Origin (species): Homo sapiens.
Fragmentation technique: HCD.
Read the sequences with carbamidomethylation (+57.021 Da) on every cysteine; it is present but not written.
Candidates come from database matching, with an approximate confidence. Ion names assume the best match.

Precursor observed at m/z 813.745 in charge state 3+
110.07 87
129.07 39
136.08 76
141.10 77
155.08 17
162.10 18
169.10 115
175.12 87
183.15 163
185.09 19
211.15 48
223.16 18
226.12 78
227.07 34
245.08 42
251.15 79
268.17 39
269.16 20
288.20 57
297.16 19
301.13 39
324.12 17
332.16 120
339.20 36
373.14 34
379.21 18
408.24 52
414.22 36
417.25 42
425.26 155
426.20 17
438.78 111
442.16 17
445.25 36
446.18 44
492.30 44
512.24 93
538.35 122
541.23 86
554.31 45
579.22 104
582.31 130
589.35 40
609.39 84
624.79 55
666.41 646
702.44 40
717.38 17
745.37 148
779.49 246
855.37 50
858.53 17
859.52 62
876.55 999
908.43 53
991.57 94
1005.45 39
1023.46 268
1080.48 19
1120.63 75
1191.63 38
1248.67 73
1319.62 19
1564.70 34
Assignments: y1 +R (175.12), y2 +L (288.20), y3 +H (425.26), y4 +I (538.35), y5 +A (609.39), y6 +G (666.41), y7 +L (779.49), y8 +P (876.55), y8++ (438.78), y9 +D (991.57), y10 +E (1120.63), y12 +GA (1248.67), b2 +PA (169.10), b3 +Y (332.16), b4 +L (445.25), b5 +H (582.31), b6 +Y (745.37), b7 +Y (908.43), b8 +D (1023.46), b8++ (512.24), b11++ +PAG (624.79), b12 +A (1319.62), y3-NH3 (408.24), y8-NH3 (859.52), b8-H2O (1005.45), a2 (141.10), a4 (417.25), a5 (554.31), a6 (717.38), internal AG (129.07), internal PL-CO (183.15), internal PL (211.15), internal LH-CO (223.16), internal PAG (226.12), internal ED-H2O (227.07), internal ED (245.08), internal LH (251.15), internal PLG (268.17), internal PAGA (297.16), internal HY (301.13), internal PLGA (339.20), internal GAED (373.14), internal GAIH (379.21), internal YLH (414.22), internal PAGAE (426.20), internal YYD (442.16), internal PAGAED (541.23), internal HYYD (579.22), internal PLGAIH (589.35), immonium H (110.07), immonium Y (136.08)
Best hit: PAYLHYYDPAGAEDPLGAIHLR
How sure: 99%
Modified residues: none; Elemental formula: C113H163N29O32; Monoisotopic mass: 2438.2019 Da; Intensity explained: 93%; Cleavages seen: 19 of 21; Source protein: Pleckstrin (PLEK, P08567); Location: 272-293; Organism: Homo sapiens; Precursor neutral mass: 2438.213 Da